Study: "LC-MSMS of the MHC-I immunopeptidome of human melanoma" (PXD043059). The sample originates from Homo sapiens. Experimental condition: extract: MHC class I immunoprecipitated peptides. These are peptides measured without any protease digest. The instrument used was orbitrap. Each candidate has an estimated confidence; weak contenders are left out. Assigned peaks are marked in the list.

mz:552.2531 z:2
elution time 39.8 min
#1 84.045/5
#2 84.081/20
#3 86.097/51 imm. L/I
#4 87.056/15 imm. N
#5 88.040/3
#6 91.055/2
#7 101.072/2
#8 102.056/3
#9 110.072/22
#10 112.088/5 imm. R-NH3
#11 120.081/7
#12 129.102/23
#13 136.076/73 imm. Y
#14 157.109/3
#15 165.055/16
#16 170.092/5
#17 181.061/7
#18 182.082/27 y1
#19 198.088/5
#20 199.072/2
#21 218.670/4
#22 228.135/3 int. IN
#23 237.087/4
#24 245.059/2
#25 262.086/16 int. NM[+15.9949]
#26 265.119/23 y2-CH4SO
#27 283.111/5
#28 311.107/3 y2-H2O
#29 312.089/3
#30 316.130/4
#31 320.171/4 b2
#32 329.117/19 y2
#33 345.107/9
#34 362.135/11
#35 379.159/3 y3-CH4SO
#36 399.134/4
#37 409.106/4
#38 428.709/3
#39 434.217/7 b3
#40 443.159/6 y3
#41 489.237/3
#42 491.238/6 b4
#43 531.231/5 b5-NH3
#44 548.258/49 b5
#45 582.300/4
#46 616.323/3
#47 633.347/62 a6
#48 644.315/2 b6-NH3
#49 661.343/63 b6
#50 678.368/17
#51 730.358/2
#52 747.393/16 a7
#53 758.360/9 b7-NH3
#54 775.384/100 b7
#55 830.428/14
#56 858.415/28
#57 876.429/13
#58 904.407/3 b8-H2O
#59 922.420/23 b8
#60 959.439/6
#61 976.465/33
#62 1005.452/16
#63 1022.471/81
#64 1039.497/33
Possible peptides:
* RYNGGINM[+15.9949]Y (confident)
Mods: oxidation on M8; Formula: C47H70N14O15S; From protein: Serpin B7 (SERPINB7, O75635); Location: 230-238; Species: Homo sapiens; Precursor neutral mass: 1102.492 Da; Order not fixed by the main ion series: R1-Y2